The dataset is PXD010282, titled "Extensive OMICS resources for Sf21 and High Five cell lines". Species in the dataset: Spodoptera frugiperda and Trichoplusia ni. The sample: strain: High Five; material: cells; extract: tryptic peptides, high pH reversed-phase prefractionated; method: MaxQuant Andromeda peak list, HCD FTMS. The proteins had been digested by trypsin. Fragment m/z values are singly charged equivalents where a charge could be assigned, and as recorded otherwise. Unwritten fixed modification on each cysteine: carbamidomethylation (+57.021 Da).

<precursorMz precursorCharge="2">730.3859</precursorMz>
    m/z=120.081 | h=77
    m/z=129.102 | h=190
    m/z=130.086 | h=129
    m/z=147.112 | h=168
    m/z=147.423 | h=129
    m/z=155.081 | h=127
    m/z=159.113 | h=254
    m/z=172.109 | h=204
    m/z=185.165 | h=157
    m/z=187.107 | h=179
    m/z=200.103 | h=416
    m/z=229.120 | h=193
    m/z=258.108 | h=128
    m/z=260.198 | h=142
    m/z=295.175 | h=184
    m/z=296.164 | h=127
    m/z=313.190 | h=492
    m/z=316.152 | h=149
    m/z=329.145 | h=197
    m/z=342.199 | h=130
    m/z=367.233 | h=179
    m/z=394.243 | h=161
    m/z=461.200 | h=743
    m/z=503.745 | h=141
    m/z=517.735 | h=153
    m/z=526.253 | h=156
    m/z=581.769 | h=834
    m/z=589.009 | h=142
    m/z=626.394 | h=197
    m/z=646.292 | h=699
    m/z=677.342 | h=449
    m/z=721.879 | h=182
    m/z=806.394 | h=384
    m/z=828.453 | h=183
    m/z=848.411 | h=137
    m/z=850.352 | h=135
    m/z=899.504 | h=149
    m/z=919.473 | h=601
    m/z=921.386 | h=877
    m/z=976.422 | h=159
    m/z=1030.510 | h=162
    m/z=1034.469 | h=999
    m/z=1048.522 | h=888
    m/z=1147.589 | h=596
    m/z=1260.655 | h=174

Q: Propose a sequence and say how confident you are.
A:
- QALVELETNSDLK, high

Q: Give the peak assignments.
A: 129.102 -> y1-18; 130.086 -> y1-17; 147.112 -> y1; 172.109 -> a2; 200.103 -> b2; 229.120 -> internal VE; 260.198 -> y2; 295.175 -> b3-18; 296.164 -> b3-17; 313.190 -> b3; 316.152 -> internal SDL; 394.243 -> b4-18; 677.342 -> y6; 721.879 -> parent-17^2; 806.394 -> y7; 919.473 -> y8; 1030.510 -> y9-18; 1048.522 -> y9; 1147.589 -> y10; 1260.655 -> y11

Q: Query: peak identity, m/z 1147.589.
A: m/z: 1147.589 | Ion: y10 | Description: the last 10 residues (VELETNSDLK), charge 1+